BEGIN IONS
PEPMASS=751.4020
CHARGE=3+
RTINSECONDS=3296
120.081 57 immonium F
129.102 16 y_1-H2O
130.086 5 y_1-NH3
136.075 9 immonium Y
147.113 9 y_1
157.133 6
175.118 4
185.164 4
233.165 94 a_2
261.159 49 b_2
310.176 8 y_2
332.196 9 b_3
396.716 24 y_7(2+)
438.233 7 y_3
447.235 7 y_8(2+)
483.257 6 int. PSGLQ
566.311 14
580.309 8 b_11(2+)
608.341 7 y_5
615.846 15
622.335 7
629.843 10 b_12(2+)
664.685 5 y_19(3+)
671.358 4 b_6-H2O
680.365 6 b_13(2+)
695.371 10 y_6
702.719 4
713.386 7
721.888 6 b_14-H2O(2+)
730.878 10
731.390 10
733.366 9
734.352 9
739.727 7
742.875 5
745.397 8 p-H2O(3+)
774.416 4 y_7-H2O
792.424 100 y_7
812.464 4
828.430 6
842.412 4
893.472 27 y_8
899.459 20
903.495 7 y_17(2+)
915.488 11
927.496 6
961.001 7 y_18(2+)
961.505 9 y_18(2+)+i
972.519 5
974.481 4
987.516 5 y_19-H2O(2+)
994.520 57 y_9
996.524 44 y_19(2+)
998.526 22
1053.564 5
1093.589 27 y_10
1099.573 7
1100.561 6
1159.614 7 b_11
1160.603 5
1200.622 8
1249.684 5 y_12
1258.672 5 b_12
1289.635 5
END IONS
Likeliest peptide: FLADNKGKEGVVTTPSGLQYK
Probability: 99%
Alternative assignments: -
Formula: C101H162N26O32 | Matched intensity: 74% | Bond coverage: 13 of 20 | Observed mass: 2251.184 Da | Stretches of unproven order: F1-L2, N5-E9, G10-V11, G17-L18

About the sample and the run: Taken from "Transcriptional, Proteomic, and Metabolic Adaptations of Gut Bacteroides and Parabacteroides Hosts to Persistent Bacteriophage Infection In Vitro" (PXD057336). Peptides were generated by digestion with trypsin. MS/MS on Orbitrap Exploris 480, fragmentation by HCD.